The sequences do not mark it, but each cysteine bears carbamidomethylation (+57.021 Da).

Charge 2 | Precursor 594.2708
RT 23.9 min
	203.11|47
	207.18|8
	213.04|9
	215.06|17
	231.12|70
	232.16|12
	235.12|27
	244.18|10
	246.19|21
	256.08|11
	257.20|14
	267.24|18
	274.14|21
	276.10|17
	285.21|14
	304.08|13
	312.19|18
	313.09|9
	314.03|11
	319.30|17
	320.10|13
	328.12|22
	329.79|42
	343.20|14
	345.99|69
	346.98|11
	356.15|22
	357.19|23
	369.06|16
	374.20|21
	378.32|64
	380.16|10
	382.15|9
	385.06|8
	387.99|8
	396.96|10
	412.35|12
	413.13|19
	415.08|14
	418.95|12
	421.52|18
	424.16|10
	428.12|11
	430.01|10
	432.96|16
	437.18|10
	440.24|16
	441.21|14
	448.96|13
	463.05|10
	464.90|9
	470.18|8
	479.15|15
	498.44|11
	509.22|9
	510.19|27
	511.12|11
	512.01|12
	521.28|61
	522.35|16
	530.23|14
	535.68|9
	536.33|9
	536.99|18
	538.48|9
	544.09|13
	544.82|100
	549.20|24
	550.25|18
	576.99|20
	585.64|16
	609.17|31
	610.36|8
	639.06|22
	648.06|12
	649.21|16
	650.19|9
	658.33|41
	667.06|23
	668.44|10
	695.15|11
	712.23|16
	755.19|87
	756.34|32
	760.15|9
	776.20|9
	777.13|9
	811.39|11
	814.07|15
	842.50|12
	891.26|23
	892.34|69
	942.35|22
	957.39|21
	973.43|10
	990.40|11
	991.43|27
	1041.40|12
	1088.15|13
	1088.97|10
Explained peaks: 203.11 = a2, 213.04 = b2-H2O, 231.12 = b2, 246.19 = y2, 329.79 = y5²⁺, 345.99 = b3, 356.15 = y3-H2O, 357.19 = y3-NH3, 374.20 = y3, 378.32 = y6²⁺, 415.08 = b4-H2O, 521.28 = y4, 522.35 = y4 iso1, 649.21 = b6-H2O, 650.19 = b6-H2O iso1, 658.33 = y5, 755.19 = y6, 756.34 = y6 iso1, 842.50 = y7, 942.35 = b8, 957.39 = y8, 1041.40 = b9
Putative peptide: DDDSPHFQVK (99%)
Chemical formula: C51H74N14O19
Error: +1.3 ppm
Bonds covered: 8 of 9
Species: Bacillus subtilis
Neutral mass: 1186.527 Da
Specificity: one end was not made by the enzyme
Order not fixed by the main ion series: none

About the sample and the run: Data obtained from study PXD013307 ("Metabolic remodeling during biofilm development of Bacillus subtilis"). The sample derives from Bacillus subtilis subsp. subtilis NCIB 3610 = ATCC 6051 = DSM 10. The sample: strain: NCIB 3610; material: pellicle biofilm cells; time: 28 h. Digested with trypsin. The technique used to fragment the peptides was HCD. Fragment masses are of low resolution, good to about 0.5 m/z.